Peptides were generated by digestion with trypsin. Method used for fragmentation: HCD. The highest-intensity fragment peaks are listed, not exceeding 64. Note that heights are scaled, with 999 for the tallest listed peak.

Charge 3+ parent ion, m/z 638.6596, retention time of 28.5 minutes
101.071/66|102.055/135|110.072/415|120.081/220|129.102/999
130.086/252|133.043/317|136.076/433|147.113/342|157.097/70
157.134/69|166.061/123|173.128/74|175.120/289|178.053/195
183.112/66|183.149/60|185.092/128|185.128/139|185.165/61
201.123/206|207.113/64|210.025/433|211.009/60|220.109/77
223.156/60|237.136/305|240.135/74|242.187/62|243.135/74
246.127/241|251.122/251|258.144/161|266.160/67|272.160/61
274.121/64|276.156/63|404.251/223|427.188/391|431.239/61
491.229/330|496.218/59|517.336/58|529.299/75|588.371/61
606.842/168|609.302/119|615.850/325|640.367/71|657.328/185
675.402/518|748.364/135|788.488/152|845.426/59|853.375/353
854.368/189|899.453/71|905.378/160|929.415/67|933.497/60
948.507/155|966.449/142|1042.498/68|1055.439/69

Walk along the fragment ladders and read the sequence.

A precursor at m/z 638.6596 with charge 3+ means a neutral mass of 1912.957 Da.

y series, read from the C-terminus, starting from water plus a proton (19.018):
y1 147.113: +128.095 = K
y2 276.156: +129.043 = E
y3 404.251: +128.095 = K
y4 517.336: +113.085 = L/I
y5 588.371: +71.035 = A
y6 675.402: +87.031 = S
y7 788.488: +113.086 = L/I
y8 948.507: +160.019 = C(+57.02)
Subtracting the last y ion from MH+: 965.46 = a gap (residues unknown)

Series: b; read from: N-terminus; start: a proton (1.007):
b2 266.160: +265.153 = a gap that may be H + K (this step gives no order)
b4 496.218: +230.058 = perhaps D + D
b5 609.302: +113.084 = L/I
b7 853.375: +244.073 = a gap that may be D + E, or M(+15.99) + P (this step gives no order)
b8 966.449: +113.074 = L/I

Sequence with mass gaps: [265.153 Da][230.058 Da]L[244.073 Da]LC[Carbamidomethyl]LSALKEK. Mass does not tell L from I, so L stands for either.

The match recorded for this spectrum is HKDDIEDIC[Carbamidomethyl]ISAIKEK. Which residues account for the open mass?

HK weighs 265.154, for the gap of 265.153.
DD weighs 230.054, for the gap of 230.058.
ED weighs 244.070, for the gap of 244.073.
Total: 1912.956 Da calculated, 1912.957 Da from the precursor.

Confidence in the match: 99%
Ions assigned: 147.113 (y_1); 276.156 (y_2); 404.251 (y_3); 517.336 (y_4); 588.371 (y_5); 675.402 (y_6); 788.488 (y_7); 948.507 (y_8); 266.160 (b_2); 496.218 (b_4); 609.302 (b_5); 853.375 (b_7); 427.188 (b_7(2+)); 966.449 (b_8); 129.102 (y_1-H2O); 130.086 (y_1-NH3); 258.144 (y_2-H2O); 272.160 (int ISA); 102.055 (Imm-E); 110.072 (Imm-H); 133.043 (Imm-C(cam))